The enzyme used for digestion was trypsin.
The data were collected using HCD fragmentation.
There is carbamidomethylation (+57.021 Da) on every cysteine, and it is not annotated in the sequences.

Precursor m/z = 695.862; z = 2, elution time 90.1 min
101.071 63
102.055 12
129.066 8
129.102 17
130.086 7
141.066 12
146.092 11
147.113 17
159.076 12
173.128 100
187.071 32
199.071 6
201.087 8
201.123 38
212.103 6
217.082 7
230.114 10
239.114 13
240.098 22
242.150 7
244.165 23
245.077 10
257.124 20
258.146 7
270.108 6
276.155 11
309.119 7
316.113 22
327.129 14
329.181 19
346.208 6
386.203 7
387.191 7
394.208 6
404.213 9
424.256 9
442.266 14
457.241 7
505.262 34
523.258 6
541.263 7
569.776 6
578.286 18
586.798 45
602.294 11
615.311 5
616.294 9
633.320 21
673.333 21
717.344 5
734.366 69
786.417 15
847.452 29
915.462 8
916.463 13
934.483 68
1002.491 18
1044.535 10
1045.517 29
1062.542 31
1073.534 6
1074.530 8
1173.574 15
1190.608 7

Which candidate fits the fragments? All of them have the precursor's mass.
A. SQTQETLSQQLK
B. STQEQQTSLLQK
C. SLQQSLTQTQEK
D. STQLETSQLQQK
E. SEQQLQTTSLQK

Answer: C
Count the b and y ions that match: 1 for A, 1 for B, 13 for C, 1 for D and 2 for E.

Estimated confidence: 99%
Assigned peaks: y1 147.113 | y2 276.155 | y3 404.213 | y4 505.262 | y5 633.320 | y6 734.366 | y7 847.452 | y8 934.483 | y9 1062.542 | y10 1190.608 | b2 201.123 | b3 329.181 | b4 457.241 | y1-H2O 129.102 | y1-NH3 130.086 | y2-H2O 258.146 | y3-H2O 386.203 | y3-NH3 387.191 | y5-H2O 615.311 | y5-NH3 616.294 | y6-NH3 717.344 | y9-H2O 1044.535 | y9-NH3 1045.517 | y9-NH3²⁺ 523.258 | y10-NH3 1173.574 | y10-H2O²⁺ 586.798 | a2 173.128 | internal TQ-H2O 212.103 | internal TQ 230.114 | internal LQ 242.150 | internal QQ 257.124 | imm Q 101.071 | imm E 102.055